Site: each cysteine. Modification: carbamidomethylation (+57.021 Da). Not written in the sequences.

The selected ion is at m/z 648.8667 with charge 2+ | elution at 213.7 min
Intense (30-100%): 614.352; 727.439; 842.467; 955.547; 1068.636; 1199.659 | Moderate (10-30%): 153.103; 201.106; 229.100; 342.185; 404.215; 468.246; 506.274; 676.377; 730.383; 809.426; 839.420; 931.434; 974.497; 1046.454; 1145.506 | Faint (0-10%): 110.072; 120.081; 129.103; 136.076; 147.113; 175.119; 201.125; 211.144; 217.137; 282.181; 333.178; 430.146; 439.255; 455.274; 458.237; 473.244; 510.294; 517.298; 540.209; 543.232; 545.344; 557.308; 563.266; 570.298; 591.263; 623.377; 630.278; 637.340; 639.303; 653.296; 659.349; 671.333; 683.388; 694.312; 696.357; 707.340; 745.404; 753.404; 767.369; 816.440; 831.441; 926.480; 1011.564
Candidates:
1. PMLLDLPLAGEK (99%)
Modifications: none
Formula: C59H101N13O17S
Theoretical neutral mass: 1295.7159 Da
Matched intensity: 65%
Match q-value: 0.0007
From protein: M16 family peptidase, putative (BN1205_031390, B9QNA3)
Organism: Toxoplasma gondii
Neutral mass: 1295.719 Da
Stretches of unproven order: G10-E11
Interpreted peaks: 129.103 (y1-H2O) | 147.113 (y1) | 201.106 (a2) | 211.144 (internal LP) | 229.100 (b2) | 282.181 (internal PLA) | 333.178 (y3) | 342.185 (b3) | 404.215 (y4) | 439.255 (internal LDLP) | 455.274 (b4) | 468.246 (internal PLAGE) | 473.244 (internal MLLD) | 517.298 (y5) | 570.298 (b5) | 614.352 (y6) | 683.388 (b6) | 727.439 (y7) | 842.467 (y8) | 955.547 (y9) | 1068.636 (y10) | 1199.659 (y11)

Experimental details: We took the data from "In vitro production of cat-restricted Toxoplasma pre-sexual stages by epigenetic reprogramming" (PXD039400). The study covers Homo sapiens and Toxoplasma gondii RH. Experimental condition: strain: RH AP2XII-1 mAID / AP2XI-2 mAID; material: infected human foreskin fibroblast cells; genotype: AP2XII-1 and AP2XI-2 conditional double knockdown (auxin-inducible degron); treatment: indole-3-acetic acid (AP2 depletion); time: 48 h; medium: DMEM with 10% fetal bovine serum. The enzyme used for digestion was trypsin. Spectra were acquired on Q Exactive HF.